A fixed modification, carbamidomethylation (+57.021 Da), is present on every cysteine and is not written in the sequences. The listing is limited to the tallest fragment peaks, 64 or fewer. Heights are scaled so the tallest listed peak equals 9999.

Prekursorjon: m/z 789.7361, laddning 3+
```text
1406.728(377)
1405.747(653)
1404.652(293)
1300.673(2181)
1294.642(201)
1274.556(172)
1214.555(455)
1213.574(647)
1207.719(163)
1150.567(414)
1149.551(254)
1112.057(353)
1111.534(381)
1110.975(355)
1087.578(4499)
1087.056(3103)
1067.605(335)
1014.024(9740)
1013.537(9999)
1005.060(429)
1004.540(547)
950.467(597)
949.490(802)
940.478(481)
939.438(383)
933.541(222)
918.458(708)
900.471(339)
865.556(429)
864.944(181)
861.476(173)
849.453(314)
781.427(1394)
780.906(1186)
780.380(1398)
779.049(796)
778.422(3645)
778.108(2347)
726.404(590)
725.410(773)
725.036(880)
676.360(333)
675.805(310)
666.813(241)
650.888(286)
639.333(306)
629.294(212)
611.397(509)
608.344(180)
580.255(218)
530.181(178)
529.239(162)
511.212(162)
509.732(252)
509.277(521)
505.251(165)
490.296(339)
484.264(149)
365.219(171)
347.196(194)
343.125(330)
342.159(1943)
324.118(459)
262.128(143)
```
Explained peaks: y8 918.46; y12 1300.67; y17++ 864.94; y18++ 900.47; y20++ 1013.54; y21++ 1087.06; y21+++ 725.04; b3 342.16; b10 939.44; y20-H2O++ 1004.54; y20++ 13C 1014.02
Sequence: GHFPEAGATAKPATLTNAQLEDK
Estimated confidence: 90%
Molecular formula: C103H163N29O35
Error: -0.1 ppm
Matched intensity: 49%
Cleavages seen: 7 of 22
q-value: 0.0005
Measured neutral mass: 2366.186 Da

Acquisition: Taxon: Acidithiobacillus caldus. Cells pelleted, proteins acetone-precipitated, urea/thiourea dissolved, reduced, alkylated, digested with LysC and trypsin, STAGE-tip cleanup; nanoUPLC HSS T3 C18, 180 min gradient, LTQ Orbitrap Elite positive mode, CID ion-trap MS/MS. Conditions of this sample: material: planktonic cells. Proteolytic enzyme: trypsin. What were the spectra measured on? LTQ Orbitrap Elite. Multiply charged fragments may be listed at their singly charged m/z, since the data were charge-deconvoluted.